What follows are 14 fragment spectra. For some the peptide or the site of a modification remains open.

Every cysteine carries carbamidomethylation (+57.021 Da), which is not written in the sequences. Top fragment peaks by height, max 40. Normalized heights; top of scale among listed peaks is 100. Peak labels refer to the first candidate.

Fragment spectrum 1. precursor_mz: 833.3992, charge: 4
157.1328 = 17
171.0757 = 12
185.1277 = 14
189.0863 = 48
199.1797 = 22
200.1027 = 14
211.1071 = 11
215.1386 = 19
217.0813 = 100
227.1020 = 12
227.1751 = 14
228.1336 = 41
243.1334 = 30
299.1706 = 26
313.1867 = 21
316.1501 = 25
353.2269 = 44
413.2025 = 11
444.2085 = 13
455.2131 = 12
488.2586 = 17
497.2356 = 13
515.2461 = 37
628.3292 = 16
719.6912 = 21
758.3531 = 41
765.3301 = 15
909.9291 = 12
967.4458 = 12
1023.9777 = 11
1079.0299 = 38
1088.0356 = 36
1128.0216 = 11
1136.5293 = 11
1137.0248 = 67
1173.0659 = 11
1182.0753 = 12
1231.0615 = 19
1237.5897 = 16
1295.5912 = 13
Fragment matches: none
Sequence: unidentified

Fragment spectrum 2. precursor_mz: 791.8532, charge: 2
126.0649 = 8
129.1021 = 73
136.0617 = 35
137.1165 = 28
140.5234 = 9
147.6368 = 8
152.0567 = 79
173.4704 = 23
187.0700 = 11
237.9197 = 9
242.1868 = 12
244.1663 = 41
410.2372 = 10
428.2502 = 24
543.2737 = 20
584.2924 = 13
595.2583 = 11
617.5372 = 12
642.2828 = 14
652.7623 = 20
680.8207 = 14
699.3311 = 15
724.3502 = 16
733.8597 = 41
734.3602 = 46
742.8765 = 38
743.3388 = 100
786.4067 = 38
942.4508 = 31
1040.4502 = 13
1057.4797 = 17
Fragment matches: 129.1021 = y1-H2O; 187.0700 = b2; 244.1663 = y2; 410.2372 = b4-H2O; 428.2502 = b4; 543.2737 = b5; 584.2924 = y6-H2O; 642.2828 = y12(2+); 699.3311 = b7-H3PO4; 742.8765 = precursor-H3PO4(2+); 786.4067 = y8; 942.4508 = y10-H3PO4; 1040.4502 = y10; 1057.4797 = b11-H3PO4
Sequence: GEIKDSS[Phospho]PSSSPSPK
Est. probability: 0.80
Close rivals: GEIKDS[Phospho]SPSSSPSPK (0.10)
The doubt is over which residue is modified.
Protein: Rab11 family-interacting protein 1 (RAB11FIP1, Q6WKZ4)

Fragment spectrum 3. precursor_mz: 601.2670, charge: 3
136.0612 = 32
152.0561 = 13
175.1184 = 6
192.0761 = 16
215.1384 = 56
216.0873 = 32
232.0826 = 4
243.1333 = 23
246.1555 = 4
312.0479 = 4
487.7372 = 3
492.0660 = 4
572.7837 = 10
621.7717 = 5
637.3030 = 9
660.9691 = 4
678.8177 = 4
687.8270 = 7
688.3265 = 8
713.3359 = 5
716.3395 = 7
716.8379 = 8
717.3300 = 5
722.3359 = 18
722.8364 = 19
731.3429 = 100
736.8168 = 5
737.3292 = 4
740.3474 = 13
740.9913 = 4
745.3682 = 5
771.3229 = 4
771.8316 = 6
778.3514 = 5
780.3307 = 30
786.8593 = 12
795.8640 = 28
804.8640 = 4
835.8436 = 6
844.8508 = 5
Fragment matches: 175.1184 = y1; 215.1384 = a2; 243.1333 = b2; 246.1555 = y2; 572.7837 = y10-H3PO4(2+); 621.7717 = y10(2+); 637.3030 = y11-H3PO4(2+); 687.8270 = y12-H3PO4(2+); 688.3265 = y12-H3PO4(2+) 13C; 731.3429 = y13-H3PO4(2+); 736.8168 = y12(2+); 737.3292 = y12(2+) 13C; 745.3682 = y6; 771.3229 = y13-H2O(2+); 771.8316 = y13-H2O(2+) 13C; 780.3307 = y13(2+); 795.8640 = y14-H3PO4(2+); 835.8436 = y14-H2O(2+); 844.8508 = y14(2+)
Sequence: LESTESRSS[Phospho]FSQHAR
Est. probability: 0.35
Close rivals: LESTESRS[Phospho]SFSQHAR (0.30); LESTES[Phospho]RSSFSQHAR (0.30)
The doubt is over which residue is modified.
Protein: Prelamin-A/C (LMNA, P02545)

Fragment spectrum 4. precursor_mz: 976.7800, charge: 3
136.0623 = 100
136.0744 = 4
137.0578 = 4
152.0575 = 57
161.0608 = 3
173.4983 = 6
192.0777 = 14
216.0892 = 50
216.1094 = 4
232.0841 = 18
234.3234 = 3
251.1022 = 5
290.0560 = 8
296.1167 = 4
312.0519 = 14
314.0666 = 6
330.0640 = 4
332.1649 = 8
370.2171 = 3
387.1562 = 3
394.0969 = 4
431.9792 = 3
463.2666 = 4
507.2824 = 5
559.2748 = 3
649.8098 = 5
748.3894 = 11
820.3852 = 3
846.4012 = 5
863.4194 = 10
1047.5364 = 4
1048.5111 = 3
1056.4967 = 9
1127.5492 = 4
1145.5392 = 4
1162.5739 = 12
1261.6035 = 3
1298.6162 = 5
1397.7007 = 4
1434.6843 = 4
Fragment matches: 136.0744 = immonium Y; 251.1022 = b2; 332.1649 = b3-H2O; 370.2171 = y3; 387.1562 = int. DGVD; 463.2666 = b4; 507.2824 = y4; 649.8098 = b12(2+); 748.3894 = y7-H3PO4; 863.4194 = y8-H3PO4; 1047.5364 = y10-H3PO4; 1056.4967 = b9; 1127.5492 = b10; 1145.5392 = y10; 1162.5739 = y11-H3PO4; 1261.6035 = y12-H3PO4; 1298.6162 = b12; 1397.7007 = b13
Sequence: YSVLQQHAEANGVDGVDALDTAS[Phospho]HTNK[Label:13C(6)15N(2)]
Est. probability: 0.65
Close rivals: YSVLQQHAEANGVDGVDALDT[Phospho]ASHTNK[Label:13C(6)15N(2)] (0.35)
The doubt is over which residue is modified.
Protein: Sortilin (SORT1, Q99523)

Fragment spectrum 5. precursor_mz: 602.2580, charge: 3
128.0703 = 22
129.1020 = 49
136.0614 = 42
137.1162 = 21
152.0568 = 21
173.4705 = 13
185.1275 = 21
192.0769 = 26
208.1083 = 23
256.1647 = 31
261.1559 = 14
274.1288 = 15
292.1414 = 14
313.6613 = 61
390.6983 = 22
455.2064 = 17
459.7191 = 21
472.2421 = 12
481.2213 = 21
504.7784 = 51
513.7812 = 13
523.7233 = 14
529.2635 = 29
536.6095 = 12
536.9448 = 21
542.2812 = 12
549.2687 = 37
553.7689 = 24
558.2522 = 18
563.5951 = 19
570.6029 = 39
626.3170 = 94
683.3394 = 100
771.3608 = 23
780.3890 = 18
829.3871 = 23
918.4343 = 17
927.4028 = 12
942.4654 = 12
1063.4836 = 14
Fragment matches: 185.1275 = y1; 256.1647 = y2; 274.1288 = b3-H2O; 292.1414 = b3; 313.6613 = y6(2+); 390.6983 = y8(2+); 472.2421 = y4; 529.2635 = y5; 542.2812 = b5; 626.3170 = y6; 683.3394 = y7; 771.3608 = b7; 780.3890 = y8; 927.4028 = b9-H3PO4
Sequence: GPHHLDNSS[Phospho]PGPGSEAR[Label:13C(6)15N(4)]
Est. probability: 0.60
Close rivals: GPHHLDNS[Phospho]SPGPGSEAR[Label:13C(6)15N(4)] (0.40)
The doubt is over which residue is modified.
Protein: Ataxin-2-like protein (ATXN2L, Q8WWM7)

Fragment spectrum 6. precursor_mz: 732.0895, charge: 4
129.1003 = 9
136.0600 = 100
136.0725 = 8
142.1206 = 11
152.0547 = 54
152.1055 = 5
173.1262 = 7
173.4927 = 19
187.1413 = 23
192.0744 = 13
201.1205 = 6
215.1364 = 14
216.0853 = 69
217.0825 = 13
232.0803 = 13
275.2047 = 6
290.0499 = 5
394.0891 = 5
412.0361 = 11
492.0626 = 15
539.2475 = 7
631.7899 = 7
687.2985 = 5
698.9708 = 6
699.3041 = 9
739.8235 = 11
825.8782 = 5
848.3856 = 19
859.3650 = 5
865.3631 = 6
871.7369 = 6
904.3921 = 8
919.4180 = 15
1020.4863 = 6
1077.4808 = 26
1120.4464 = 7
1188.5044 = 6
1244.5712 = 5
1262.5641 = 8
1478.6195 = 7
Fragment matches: none
Sequence: no confident match

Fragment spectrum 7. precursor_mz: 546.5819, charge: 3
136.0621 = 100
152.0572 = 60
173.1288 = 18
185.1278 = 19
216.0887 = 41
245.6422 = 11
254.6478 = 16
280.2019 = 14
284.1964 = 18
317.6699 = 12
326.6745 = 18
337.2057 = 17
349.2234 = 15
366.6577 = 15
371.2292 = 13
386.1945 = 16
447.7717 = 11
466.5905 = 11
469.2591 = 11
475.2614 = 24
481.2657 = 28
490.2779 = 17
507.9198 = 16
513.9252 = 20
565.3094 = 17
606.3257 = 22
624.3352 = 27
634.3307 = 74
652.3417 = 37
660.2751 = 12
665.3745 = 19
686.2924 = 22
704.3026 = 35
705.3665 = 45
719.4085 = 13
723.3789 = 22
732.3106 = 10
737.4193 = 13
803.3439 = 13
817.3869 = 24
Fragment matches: 185.1278 = y1; 245.6422 = y4-H2O(2+); 254.6478 = y4(2+); 280.2019 = b2; 284.1964 = y2; 317.6699 = y6-H3PO4(2+); 349.2234 = b3-H3PO4; 366.6577 = y6(2+); 371.2292 = y3; 490.2779 = y4-H2O; 513.9252 = precursor-H3PO4(3+); 565.3094 = y5; 624.3352 = b6-H3PO4; 634.3307 = y6-H3PO4; 704.3026 = b6-H2O; 705.3665 = y7-H3PO4; 732.3106 = y6; 737.4193 = b7-H3PO4; 803.3439 = y7; 817.3869 = b7-H2O
Sequence: R[Label:13C(6)15N(4)]LS[Phospho]STSLAS[Phospho]GHSVR[Label:13C(6)15N(4)]
Est. probability: 0.55
Close rivals: R[Label:13C(6)15N(4)]LSS[Phospho]TSLAS[Phospho]GHSVR[Label:13C(6)15N(4)] (0.20); R[Label:13C(6)15N(4)]LS[Phospho]STSLASGHS[Phospho]VR[Label:13C(6)15N(4)] (0.05); R[Label:13C(6)15N(4)]LSSTS[Phospho]LAS[Phospho]GHSVR[Label:13C(6)15N(4)] (0.05)
The doubt is over which residue is modified.
Protein: Serine/threonine-protein kinase D2 (PRKD2, Q9BZL6)

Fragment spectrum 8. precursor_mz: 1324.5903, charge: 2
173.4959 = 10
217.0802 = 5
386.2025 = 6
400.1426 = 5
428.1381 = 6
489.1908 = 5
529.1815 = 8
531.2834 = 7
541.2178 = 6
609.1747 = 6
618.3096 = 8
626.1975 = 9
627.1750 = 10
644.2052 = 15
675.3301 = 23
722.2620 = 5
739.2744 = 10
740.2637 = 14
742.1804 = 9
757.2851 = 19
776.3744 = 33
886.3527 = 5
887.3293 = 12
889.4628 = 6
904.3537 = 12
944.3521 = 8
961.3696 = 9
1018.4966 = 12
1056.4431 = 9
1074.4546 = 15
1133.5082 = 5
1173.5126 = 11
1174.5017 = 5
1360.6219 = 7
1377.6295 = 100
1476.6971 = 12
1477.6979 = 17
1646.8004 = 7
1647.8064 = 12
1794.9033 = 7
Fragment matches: 217.0802 = b2; 386.2025 = y3-NH3; 400.1426 = b4-H3PO4; 489.1908 = int. PFDE; 529.1815 = b5-H3PO4; 531.2834 = y4; 618.3096 = y5; 627.1750 = b5; 644.2052 = b6-H3PO4; 675.3301 = y6; 742.1804 = b6; 757.2851 = b7-H3PO4; 776.3744 = y7; 889.4628 = y8; 904.3537 = b8-H3PO4; 961.3696 = b9-H3PO4; 1018.4966 = y9; 1074.4546 = b10-H3PO4; 1133.5082 = y10; 1173.5126 = b11-H3PO4; 1174.5017 = b11-H3PO4 13C; 1360.6219 = y12-NH3; 1377.6295 = y12; 1476.6971 = y13; 1477.6979 = y13 13C; 1646.8004 = y15; 1647.8064 = y15 13C
Sequence: SES[Phospho]NEDLFGLVPFDEITGSQQQK
Est. probability: 0.80
Close rivals: S[Phospho]ESNEDLFGLVPFDEITGSQQQK (0.15)
The doubt is over which residue is modified.
Protein: BMP-2-inducible protein kinase (BMP2K, Q9NSY1)

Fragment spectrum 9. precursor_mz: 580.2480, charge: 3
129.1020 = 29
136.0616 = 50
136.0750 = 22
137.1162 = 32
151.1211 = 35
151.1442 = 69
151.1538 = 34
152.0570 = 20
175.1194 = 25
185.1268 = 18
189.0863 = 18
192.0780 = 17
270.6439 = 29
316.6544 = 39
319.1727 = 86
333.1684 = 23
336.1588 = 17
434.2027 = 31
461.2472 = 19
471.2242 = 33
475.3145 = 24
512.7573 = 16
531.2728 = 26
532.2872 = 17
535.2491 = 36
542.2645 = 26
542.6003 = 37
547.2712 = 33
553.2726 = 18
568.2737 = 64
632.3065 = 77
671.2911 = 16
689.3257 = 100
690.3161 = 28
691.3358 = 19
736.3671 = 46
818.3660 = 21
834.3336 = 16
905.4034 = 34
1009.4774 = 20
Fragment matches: 175.1194 = y1; 316.6544 = y6(2+); 319.1727 = y3; 333.1684 = b7-H3PO4(2+); 336.1588 = y7-H2O(2+); 434.2027 = y4; 471.2242 = b5-H3PO4; 535.2491 = y5; 568.2737 = b6-H3PO4; 632.3065 = y6; 689.3257 = y7; 690.3161 = b15-H3PO4(2+); 736.3671 = b8-H3PO4; 818.3660 = y8; 834.3336 = b8; 905.4034 = y9; 1009.4774 = b11-H3PO4
Sequence: KDTGS[Phospho]PPASEGPTDGSR
Est. probability: 0.95
Close rivals: KDT[Phospho]GSPPASEGPTDGSR (0.05)
The doubt is over which residue is modified.
Error: +0.9 ppm
Matched intensity: 53%
Backbone bonds with an ion: 8 of 16
Protein: KICSTOR complex protein ITFG2 (ITFG2, Q969R8)

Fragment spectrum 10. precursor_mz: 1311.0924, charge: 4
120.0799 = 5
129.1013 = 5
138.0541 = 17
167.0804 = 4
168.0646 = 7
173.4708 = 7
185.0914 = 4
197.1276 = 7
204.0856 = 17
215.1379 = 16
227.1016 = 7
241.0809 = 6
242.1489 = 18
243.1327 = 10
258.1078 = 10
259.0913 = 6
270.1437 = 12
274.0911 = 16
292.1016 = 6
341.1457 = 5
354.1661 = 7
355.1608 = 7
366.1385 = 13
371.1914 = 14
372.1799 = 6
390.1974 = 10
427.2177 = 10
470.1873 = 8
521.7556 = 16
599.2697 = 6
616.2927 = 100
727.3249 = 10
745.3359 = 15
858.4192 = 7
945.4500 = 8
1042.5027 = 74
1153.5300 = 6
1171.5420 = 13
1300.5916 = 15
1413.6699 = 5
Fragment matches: none
Sequence: none found

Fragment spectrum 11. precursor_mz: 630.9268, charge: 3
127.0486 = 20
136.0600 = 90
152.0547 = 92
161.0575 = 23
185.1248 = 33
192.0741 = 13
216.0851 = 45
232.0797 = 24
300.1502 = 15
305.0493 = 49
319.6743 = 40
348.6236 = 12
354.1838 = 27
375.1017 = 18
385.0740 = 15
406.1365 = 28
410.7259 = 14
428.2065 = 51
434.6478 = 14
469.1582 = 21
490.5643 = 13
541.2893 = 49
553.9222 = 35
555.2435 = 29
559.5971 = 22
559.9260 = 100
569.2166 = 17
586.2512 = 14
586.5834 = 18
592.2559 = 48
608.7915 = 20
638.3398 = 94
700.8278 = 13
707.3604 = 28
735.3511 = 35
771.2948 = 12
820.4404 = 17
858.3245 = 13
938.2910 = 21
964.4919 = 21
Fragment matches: 185.1248 = y1; 300.1502 = y2; 319.6743 = y5(2+); 348.6236 = b6-H2O(2+); 354.1838 = y6-H3PO4(2+); 375.1017 = b3-H2O; 406.1365 = b7-H2O(2+); 410.7259 = y7-H3PO4(2+); 428.2065 = y3; 434.6478 = b8-H2O(2+); 541.2893 = y4; 608.7915 = y11-H3PO4(2+); 638.3398 = y5; 700.8278 = y13-H3PO4(2+); 707.3604 = y6-H3PO4; 820.4404 = y7-H3PO4; 964.4919 = y9-H3PO4
Sequence: QPS[Phospho]PSHDGSLS[Phospho]PLQDR[Label:13C(6)15N(4)]
Est. probability: 0.95
Close rivals: nothing close
Error: +0.0 ppm
Matched intensity: 39%
Backbone bonds with an ion: 5 of 15
Protein: Protein phosphatase 1 regulatory subunit 14A (PPP1R14A, Q96A00)

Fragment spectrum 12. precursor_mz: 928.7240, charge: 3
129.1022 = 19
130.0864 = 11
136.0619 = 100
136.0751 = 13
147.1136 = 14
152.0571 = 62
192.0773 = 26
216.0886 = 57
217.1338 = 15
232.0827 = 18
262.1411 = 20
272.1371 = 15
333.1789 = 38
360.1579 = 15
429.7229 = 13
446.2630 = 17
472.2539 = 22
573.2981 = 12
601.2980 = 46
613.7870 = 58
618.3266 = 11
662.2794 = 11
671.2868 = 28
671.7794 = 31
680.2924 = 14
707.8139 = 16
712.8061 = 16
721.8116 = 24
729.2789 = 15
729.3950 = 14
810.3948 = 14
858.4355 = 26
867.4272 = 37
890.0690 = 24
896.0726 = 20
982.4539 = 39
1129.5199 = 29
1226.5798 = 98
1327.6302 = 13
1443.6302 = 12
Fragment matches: 129.1022 = y1-H2O; 130.0864 = y1-NH3; 136.0751 = immonium Y; 147.1136 = y1; 262.1411 = y2; 272.1371 = b2; 333.1789 = y3; 360.1579 = int. PFD; 429.7229 = b7(2+); 446.2630 = y4; 472.2539 = b4; 573.2981 = a5; 601.2980 = b5; 613.7870 = y11(2+); 680.2924 = b12-H3PO4(2+); 729.2789 = b12(2+); 729.3950 = b6; 858.4355 = b7; 867.4272 = y8; 896.0726 = precursor-H3PO4(3+); 982.4539 = y9; 1129.5199 = y10; 1226.5798 = y11; 1327.6302 = y12
Sequence: RDSLEKES[Phospho]SDDDTPFDGSNYLADK
Est. probability: 0.50
Close rivals: RDSLEKESS[Phospho]DDDTPFDGSNYLADK (0.45)
The doubt is over which residue is modified.
Protein: C-myc promoter-binding protein (DENND4A, Q7Z401)

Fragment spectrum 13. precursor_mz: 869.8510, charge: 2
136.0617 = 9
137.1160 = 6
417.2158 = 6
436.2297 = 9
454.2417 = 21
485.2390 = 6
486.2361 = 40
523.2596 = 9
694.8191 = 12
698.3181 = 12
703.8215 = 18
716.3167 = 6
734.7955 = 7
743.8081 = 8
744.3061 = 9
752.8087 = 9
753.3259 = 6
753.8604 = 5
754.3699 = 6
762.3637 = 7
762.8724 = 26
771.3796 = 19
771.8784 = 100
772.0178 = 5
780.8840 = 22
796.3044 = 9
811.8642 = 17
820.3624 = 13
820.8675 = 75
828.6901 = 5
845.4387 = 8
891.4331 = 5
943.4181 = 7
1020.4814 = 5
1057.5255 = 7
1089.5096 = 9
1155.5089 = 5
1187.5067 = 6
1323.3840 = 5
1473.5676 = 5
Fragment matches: 137.1160 = y1-H2O; 417.2158 = b3; 436.2297 = y4-H2O; 454.2417 = y4; 486.2361 = b4-H3PO4; 523.2596 = y5-H3PO4; 698.3181 = b6-H3PO4; 743.8081 = b13-H3PO4(2+); 744.3061 = b13-H3PO4(2+) 13C; 796.3044 = b6; 820.8675 = precursor-H3PO4(2+); 845.4387 = y8-H3PO4; 943.4181 = y8; 1020.4814 = b9-H3PO4; 1057.5255 = y10-H3PO4; 1155.5089 = y10; 1187.5067 = b10-H3PO4
Sequence: R[Label:13C(6)15N(4)]SYS[Phospho]PDGK[Label:13C(6)15N(2)]ES[Phospho]PSDK[Label:13C(6)15N(2)]
Est. probability: 0.98
Close rivals: nothing close
Error: +0.9 ppm
Matched intensity: 43%
Backbone bonds with an ion: 4 of 13
Protein: Matrin-3 (MATR3, P43243)

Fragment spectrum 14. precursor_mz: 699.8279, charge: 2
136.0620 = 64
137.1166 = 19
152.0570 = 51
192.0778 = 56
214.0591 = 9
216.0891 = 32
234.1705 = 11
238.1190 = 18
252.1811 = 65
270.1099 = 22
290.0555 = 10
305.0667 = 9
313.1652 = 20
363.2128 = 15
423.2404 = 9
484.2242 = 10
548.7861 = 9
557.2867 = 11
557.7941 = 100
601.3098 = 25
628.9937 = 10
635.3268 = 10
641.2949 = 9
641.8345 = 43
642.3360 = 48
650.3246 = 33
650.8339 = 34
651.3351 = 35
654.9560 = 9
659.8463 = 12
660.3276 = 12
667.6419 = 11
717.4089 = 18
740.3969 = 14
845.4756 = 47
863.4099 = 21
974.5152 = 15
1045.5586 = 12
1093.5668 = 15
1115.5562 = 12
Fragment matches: 137.1166 = y1-H2O; 234.1705 = y2-H2O; 252.1811 = y2; 363.2128 = y3-H2O; 423.2404 = y8(2+); 557.7941 = y11-H3PO4(2+); 601.3098 = y12-H3PO4(2+); 641.2949 = y12-H2O(2+); 650.8339 = precursor-H3PO4(2+); 651.3351 = precursor-H3PO4(2+) 13C; 717.4089 = y6; 845.4756 = y8; 974.5152 = y9; 1045.5586 = y10
Sequence: VSS[Phospho]AEGAAK[Label:13C(6)15N(2)]EEPK[Label:13C(6)15N(2)]
Est. probability: 0.75
Close rivals: VS[Phospho]SAEGAAK[Label:13C(6)15N(2)]EEPK[Label:13C(6)15N(2)] (0.20)
The doubt is over which residue is modified.
Protein: Non-histone chromosomal protein HMG-14 (HMGN1, P05114)

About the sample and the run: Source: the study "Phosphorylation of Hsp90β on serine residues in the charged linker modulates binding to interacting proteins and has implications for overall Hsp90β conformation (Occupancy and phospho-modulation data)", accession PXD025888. Derived from Homo sapiens. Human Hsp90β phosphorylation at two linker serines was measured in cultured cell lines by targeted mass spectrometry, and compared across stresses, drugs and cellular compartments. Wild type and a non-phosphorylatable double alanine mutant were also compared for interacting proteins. Acquisition instrument: Orbitrap Fusion.